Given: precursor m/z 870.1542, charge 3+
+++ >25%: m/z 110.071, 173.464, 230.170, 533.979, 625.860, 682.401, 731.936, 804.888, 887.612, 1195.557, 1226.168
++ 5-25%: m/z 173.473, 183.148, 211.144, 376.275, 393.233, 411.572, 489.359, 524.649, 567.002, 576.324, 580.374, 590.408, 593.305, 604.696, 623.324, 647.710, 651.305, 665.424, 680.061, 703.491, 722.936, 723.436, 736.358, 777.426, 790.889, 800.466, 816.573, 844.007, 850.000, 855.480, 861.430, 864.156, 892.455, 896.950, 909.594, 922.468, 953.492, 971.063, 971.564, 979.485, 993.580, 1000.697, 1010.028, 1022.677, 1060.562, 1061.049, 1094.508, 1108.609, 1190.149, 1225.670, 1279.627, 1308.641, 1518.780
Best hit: unidentified
Neutral mass: 2607.441 Da

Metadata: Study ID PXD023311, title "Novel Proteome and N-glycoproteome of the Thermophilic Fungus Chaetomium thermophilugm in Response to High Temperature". Taxonomy: Thermochaetoides thermophila. The sample: strain: CGMCC 3.17990; material: mycelium; medium: CCM medium; time: 3 days growth; temperature: 30, 50 and 55 °C mixed in one TMT set; fraction: 6. Peptides were produced with trypsin as the protease. Mass spectrometer Q Exactive Plus, fragmentation HCD.